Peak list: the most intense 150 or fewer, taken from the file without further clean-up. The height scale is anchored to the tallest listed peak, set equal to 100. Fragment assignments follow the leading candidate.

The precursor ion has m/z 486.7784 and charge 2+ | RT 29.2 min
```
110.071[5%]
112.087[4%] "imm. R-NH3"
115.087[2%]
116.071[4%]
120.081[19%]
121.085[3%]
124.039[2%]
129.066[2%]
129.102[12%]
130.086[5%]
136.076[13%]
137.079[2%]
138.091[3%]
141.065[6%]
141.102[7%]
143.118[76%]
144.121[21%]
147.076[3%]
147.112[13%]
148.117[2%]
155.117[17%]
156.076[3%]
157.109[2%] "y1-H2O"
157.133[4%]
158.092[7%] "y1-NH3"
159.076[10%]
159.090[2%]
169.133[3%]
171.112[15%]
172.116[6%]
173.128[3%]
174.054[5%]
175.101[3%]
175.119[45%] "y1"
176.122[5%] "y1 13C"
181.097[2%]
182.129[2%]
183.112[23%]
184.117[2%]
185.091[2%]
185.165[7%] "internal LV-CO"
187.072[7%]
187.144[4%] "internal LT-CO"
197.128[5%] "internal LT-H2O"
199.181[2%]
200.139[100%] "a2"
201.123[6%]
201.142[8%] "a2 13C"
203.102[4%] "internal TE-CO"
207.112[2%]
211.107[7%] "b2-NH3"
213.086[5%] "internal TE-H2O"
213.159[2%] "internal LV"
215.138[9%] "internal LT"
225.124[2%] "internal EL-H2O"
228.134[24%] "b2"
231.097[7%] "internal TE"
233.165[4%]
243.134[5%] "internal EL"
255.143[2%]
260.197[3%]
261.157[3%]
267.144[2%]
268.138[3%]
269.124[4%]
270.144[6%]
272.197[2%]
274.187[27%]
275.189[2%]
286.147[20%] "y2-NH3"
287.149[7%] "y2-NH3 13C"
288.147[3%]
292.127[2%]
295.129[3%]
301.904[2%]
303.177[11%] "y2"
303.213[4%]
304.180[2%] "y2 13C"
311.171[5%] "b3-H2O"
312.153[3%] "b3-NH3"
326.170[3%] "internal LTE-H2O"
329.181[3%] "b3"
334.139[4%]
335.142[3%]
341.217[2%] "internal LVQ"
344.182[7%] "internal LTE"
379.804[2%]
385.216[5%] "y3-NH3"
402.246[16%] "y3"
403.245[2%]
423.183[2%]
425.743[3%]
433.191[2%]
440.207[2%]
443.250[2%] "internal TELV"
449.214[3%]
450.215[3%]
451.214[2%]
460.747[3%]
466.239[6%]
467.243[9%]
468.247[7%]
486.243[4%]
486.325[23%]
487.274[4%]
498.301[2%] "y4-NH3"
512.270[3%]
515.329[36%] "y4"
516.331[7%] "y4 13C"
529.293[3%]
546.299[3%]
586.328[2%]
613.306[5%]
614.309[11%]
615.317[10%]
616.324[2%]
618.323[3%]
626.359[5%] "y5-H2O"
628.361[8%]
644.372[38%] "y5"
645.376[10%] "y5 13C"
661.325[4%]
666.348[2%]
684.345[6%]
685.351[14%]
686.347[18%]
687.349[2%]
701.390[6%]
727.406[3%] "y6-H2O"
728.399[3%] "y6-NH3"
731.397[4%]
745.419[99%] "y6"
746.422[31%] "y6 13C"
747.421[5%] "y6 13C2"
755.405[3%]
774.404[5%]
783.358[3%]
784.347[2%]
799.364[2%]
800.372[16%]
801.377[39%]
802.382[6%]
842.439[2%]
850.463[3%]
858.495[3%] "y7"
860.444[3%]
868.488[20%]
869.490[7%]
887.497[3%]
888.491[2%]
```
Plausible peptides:
* NLTELVQR [99%]
PTMs: none
Molecular formula: C41H73N13O14
Theoretical neutral mass: 971.5400 Da
Error: +2.3 ppm
Share of listed intensity explained: 46%
Backbone bonds with an ion: 7 of 7
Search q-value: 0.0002
Observed mass: 971.542 Da
Stretches of unproven order: none

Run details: Protease used: trypsin. For these measurements the instrument was Q Exactive and fragmentation was done by HCD.